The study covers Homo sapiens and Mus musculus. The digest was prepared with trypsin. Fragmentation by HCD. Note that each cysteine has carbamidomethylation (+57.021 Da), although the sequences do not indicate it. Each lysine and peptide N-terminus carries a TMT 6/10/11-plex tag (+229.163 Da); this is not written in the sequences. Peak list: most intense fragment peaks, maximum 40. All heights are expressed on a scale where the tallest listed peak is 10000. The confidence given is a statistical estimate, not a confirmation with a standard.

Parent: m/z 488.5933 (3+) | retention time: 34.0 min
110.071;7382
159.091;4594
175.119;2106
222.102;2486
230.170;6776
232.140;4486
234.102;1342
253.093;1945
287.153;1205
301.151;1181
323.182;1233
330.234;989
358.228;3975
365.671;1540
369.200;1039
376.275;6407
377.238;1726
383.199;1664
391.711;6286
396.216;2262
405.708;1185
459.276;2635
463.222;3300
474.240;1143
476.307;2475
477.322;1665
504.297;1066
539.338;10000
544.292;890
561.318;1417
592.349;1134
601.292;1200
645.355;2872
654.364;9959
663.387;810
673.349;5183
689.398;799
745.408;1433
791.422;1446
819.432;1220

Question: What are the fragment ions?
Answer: 376.275 is y1 +K | 539.338 is y2 +Y | 654.364 is y3 +D | 791.422 is y4 +H | 396.216 is y4++ | 358.228 is b1 +Q | 673.349 is b3 +EW | 405.708 is b4++ +H | 463.222 is b5++ +D | 330.234 is a1 | 459.276 is a2 | 645.355 is a3 | 253.093 is int. HD | 110.071 is imm H | 159.091 is imm W | 230.170 is intact tag

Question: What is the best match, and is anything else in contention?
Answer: QEWHDYK
Estimated probability: 0.99
Also possible: -

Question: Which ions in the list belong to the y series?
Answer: y1, y2, y3 and y4.

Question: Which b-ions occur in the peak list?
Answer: b1, b3, b4 and b5.

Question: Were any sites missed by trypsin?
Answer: Missed sites: 0.

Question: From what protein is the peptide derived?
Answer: Neuronal acetylcholine receptor subunit alpha-4 (CHRNA4, P43681, Homo sapiens), residues 91 to 97 (shared; other genes: 1).